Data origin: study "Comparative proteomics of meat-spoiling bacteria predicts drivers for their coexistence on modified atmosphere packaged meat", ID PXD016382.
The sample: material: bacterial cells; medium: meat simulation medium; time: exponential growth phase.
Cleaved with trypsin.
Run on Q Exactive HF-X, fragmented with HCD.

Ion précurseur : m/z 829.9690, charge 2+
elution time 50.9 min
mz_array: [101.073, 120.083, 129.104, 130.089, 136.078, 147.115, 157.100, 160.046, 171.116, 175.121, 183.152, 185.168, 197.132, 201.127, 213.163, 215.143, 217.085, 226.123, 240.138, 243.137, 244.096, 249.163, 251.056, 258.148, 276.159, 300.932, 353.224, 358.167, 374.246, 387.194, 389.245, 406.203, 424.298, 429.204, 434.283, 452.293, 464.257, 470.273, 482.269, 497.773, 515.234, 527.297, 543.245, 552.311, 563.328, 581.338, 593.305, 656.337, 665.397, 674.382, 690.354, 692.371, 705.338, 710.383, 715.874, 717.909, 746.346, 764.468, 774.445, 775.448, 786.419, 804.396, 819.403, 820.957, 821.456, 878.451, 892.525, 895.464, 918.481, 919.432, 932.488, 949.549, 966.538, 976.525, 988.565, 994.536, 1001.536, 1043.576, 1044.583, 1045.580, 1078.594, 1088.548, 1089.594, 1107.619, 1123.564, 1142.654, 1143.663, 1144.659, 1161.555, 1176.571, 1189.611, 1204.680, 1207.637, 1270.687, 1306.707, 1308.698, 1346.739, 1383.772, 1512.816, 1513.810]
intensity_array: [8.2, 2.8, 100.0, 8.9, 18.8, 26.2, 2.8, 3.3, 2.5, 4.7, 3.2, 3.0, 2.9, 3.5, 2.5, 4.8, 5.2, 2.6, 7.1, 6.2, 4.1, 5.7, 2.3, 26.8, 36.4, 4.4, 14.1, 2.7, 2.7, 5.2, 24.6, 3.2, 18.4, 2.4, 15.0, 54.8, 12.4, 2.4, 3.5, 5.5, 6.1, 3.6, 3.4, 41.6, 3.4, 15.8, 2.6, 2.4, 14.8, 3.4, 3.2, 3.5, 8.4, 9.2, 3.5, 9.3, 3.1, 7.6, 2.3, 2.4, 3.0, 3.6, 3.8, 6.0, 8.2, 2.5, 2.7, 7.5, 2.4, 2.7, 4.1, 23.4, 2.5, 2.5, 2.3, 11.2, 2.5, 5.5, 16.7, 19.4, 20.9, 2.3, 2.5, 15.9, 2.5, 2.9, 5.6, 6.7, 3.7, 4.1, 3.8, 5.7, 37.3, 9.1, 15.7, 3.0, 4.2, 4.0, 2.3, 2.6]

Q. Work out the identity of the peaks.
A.
y1	147.115
y2	276.159
y3	389.245
y4	552.311
y5	665.397
y6	764.468
y7	892.525
y8	949.549
y9	1078.594
y10	1207.637
y11	1306.707
y12++	717.909
y13++	774.445
b3	353.224
b4	452.293
b5	581.338
b6	710.383
b8	895.464
b9	994.536
b9++	497.773
b10	1107.619
b11	1270.687
b12	1383.772
b13	1512.816
y1-H2O	129.104
y1-NH3	130.089
y2-H2O	258.148
b4-H2O	434.283
b5-H2O	563.328
b6-H2O	692.371
b9-H2O	976.525
a2	197.132
a4	424.298
a9	966.538
precursor-H2O++	820.957
precursor-NH3++	821.456
VI-CO internal	185.168
VI internal	213.163
IE-CO internal	215.143
IE internal	243.137
VEE internal	358.167
YIE internal	406.203
imm(Q)	101.073
imm(Y)	136.078
b13 isotope	1513.810

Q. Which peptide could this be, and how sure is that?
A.
1) (pyro)-QLKVEEGQVIYIEK (prob. 99%)

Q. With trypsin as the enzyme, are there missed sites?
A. After K3; 1 in total.

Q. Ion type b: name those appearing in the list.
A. b3, b4, b5, b6, b8, b9, b10, b11, b12 and b13.

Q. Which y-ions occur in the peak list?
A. y1, y2, y3, y4, y5, y6, y7, y8, y9, y10, y11, y12 and y13.